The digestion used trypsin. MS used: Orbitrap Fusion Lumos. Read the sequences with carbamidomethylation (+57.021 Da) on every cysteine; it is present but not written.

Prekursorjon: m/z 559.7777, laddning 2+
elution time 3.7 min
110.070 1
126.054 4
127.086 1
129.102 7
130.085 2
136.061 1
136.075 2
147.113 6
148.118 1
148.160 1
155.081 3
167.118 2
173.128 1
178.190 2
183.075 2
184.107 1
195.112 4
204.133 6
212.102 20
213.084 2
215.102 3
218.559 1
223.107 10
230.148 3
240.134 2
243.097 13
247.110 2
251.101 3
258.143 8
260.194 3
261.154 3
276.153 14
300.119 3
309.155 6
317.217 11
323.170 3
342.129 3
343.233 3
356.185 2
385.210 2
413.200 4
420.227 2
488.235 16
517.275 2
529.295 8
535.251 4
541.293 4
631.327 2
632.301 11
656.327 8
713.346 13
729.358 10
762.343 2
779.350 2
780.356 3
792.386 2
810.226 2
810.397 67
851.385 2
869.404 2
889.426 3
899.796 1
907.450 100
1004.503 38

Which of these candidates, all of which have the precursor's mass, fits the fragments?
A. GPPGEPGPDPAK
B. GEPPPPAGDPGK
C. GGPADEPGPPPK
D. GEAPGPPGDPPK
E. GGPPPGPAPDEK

Answer: E

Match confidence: 99%
Fragment assignments: 127.09 = internal GP-CO, 129.10 = y1-H2O+, 130.09 = y1-NH3+, 147.11 = y1+, 148.12 = y1+ isotope, 155.08 = internal GP, 167.12 = internal PP-CO, 184.11 = a3+, 195.11 = internal PP, 212.10 = b3+, 258.14 = y2-H2O+, 276.15 = y2+, 309.16 = b4+, 323.17 = internal PGPA, 342.13 = internal PDE, 420.23 = internal PPGPA, 488.24 = y4+, 517.28 = internal PPPGPA, 535.25 = internal PGPAPD, 656.33 = y6+, 713.35 = y7+, 792.39 = y8-H2O+, 810.40 = y8+, 907.45 = y9+, 1004.50 = y10+